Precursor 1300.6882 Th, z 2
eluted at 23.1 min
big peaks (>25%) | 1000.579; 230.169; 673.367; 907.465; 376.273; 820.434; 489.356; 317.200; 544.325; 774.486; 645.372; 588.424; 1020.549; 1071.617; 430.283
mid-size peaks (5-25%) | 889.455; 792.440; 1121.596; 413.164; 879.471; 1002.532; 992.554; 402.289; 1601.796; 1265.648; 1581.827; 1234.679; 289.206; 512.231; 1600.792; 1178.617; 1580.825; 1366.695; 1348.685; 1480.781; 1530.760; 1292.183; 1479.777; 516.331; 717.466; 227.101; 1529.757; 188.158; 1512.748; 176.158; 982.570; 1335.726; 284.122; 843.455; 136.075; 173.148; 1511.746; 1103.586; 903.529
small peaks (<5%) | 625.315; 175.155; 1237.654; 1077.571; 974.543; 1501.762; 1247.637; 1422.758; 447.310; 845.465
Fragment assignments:
- 1000.579: y7
- 230.169: cleaved tag
- 673.367: b4
- 907.465: b6
- 376.273: y1
- 820.434: b5
- 489.356: y2
- 317.200: b1
- 544.325: b3
- 774.486: y5
- 645.372: a4
- 588.424: y3
- 1020.549: b7
- 1071.617: y8
- 430.283: b2
- 889.455: b6-H2O
- 792.440: a5
- 1121.596: b8
- 413.164: internal PEGE
- 879.471: a6
- 1002.532: b7-H2O
- 992.554: a7
- 402.289: a2
- 1601.796: b13 13C
- 1265.648: b10
- 1581.827: y13 13C
- 1234.679: y9
- 289.206: a1
- 512.231: internal PEGEV
- 1600.792: b13
- 1178.617: b9
- 1580.825: y13
- 1366.695: b11
- 1348.685: b11-H2O
- 1480.781: y12 13C
- 1530.760: b12 13C
- 1292.183: precursor-NH3^2
- 1479.777: y12
- 516.331: a3
- 717.466: y4
- 227.101: internal PE
- 1529.757: b12
- 1512.748: b12-H2O 13C
- 982.570: y7-H2O
- 1335.726: y10
- 284.122: internal PEG
- 136.075: Imm-Y
- 1511.746: b12-H2O
- 1103.586: b8-H2O
- 903.529: y6
- 625.315: internal PEGEVL
- 1237.654: a10
- 1501.762: a12
- 1247.637: b10-H2O
- 1422.758: y11
Possible peptides:
* (+229.16)-SLNEFSITGSTYAPEGEVLK(+229.16): 0.99
Error: -6.5 ppm | Explained intensity: 96% | Bonds covered: 19 of 19 | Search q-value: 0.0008 | Precursor neutral mass: 2599.362 Da | Termini: one end was not made by the enzyme

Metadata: The sample was digested using trypsin. Fragmentation was done with HCD.